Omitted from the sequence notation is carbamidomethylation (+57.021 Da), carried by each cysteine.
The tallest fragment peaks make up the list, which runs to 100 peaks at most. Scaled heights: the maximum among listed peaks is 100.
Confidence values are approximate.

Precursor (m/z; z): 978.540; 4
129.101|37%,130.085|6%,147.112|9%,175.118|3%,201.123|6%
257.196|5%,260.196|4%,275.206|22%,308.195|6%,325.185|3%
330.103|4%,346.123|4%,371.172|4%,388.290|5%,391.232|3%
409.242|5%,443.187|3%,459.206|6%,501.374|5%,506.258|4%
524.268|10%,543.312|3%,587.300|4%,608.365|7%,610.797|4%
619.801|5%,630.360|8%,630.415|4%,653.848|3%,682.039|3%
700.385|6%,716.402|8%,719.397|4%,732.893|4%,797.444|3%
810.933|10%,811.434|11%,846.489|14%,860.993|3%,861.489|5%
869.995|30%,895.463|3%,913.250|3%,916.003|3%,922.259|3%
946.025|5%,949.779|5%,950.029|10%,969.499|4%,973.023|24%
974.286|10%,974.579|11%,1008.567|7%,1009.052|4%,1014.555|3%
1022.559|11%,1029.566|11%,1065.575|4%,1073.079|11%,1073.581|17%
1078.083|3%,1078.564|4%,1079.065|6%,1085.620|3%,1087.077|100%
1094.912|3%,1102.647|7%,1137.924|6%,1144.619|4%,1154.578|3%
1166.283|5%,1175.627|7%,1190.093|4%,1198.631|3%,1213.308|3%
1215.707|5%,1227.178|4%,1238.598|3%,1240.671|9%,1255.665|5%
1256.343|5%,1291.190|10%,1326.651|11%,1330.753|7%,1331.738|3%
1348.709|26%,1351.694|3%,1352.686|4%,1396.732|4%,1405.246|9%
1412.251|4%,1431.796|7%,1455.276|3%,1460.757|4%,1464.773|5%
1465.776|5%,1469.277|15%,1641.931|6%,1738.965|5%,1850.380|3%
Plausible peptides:
* DLPRPSEVNETILRPLNVEPPLTDLQKSEELIKK | confident
Modified residues: none
Molecular formula: C173H292N46O56
Neutral mass: 3910.131 Da
Peak identities: 147.112 = y1, 275.206 = y2, 388.290 = y3, 501.374 = y4, 630.415 = y5, 846.489 = y7, 974.579 = y8, 1102.647 = y9, 608.365 = y10²⁺, 1330.753 = y11, 1431.796 = y12, 716.402 = y12²⁺, 1641.931 = y14, 869.995 = y15²⁺, 949.779 = y33⁴⁺, 1238.598 = b11, 619.801 = b11²⁺, 1464.773 = b13, 810.933 = b14²⁺, 916.003 = b16²⁺, 973.023 = b17²⁺, 1022.559 = b18²⁺, 682.039 = b18³⁺, 1087.077 = b19²⁺, 1240.671 = b22²⁺, 1291.190 = b23²⁺, 1348.709 = b24²⁺, 1405.246 = b25²⁺, 1469.277 = b26²⁺, 129.101 = y1-H2O, 130.085 = y1-NH3, 257.196 = y2-H2O, 1085.620 = y9-NH3, 543.312 = y9-NH3²⁺, 860.993 = y15-H2O²⁺, 861.489 = y15-NH3²⁺, 610.797 = b11-H2O²⁺, 1078.564 = b19-NH3²⁺, 1175.627 = b21-NH3²⁺, 1396.732 = b25-NH3²⁺, 1460.757 = b26-NH3²⁺, 201.123 = a2, 974.286 = prec-NH3⁴⁺, 308.195 = internal PPL, 325.185 = internal PLN, 346.123 = internal SEE, 409.242 = internal PPLT, 459.206 = internal SEEL, 524.268 = internal PPLTD, 811.434 = b14²⁺ M+1, 950.029 = y33⁴⁺ M+1, 1079.065 = b19-NH3²⁺ M+1, 1465.776 = b13 M+1

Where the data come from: The specimen is from Homo sapiens. Sample conditions: clinical group: histologically normal; time: fetal; material: testis; extract: basic reversed-phase peptide fractionation; method: basic reversed-phase fractionation, LTQ Orbitrap Elite; fraction: 24. Protease for the digest: trypsin. The method of fragmentation was HCD.